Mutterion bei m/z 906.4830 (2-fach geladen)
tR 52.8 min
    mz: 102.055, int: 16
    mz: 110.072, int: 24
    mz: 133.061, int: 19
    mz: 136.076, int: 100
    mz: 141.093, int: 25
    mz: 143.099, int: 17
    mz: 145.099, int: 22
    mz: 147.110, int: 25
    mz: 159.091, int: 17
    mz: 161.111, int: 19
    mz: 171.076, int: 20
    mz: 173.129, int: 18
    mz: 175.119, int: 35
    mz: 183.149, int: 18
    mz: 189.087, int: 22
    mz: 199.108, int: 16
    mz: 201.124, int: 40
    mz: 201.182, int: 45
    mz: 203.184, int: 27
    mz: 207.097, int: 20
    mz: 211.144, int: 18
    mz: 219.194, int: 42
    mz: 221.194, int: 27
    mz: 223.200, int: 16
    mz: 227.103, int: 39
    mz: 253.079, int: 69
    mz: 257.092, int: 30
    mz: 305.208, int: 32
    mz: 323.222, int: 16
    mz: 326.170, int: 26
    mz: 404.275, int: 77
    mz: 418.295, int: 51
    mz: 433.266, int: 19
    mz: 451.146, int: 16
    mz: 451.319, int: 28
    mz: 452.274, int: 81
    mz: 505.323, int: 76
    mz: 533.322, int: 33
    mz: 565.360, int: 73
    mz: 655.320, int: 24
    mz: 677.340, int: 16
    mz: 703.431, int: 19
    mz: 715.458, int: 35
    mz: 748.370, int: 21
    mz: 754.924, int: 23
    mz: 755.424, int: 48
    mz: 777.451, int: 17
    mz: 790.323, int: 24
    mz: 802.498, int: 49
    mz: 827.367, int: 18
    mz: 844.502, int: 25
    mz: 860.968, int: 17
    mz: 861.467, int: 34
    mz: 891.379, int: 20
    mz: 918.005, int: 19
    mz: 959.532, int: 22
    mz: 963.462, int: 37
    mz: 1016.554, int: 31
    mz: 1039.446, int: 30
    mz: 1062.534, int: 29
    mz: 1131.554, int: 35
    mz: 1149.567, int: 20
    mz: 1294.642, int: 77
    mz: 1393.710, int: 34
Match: (+304.21)-VTPIEDGYDVIVTS
Estimated confidence: 99%
PTMs: an iTRAQ 8-plex tag on the N-terminus; Precursor error: +0.4 ppm; Intensity explained: 27%; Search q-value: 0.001; Cleavage: one end was not made by the enzyme
Matched peaks: Y immonium 136.076; b1 404.275; b9 1294.642; b2 505.323; b4 715.458; b10 1393.710; b7 1016.554; b5 844.502; b6 959.532; y2-H2O 189.087; y2 207.097; DGYD internal 451.146; E immonium 102.055

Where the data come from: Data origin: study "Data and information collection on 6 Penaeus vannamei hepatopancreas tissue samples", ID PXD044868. The origin of the sample is Penaeus vannamei. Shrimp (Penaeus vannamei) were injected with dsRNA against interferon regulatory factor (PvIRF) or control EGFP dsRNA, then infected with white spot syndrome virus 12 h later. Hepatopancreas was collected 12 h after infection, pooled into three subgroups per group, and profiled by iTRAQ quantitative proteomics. Conditions of this sample: material: hepatopancreas; treatment: white spot syndrome virus infection; time: 12 h post infection. Enzyme: trypsin. Tandem mass spectra were obtained on Q Exactive HF.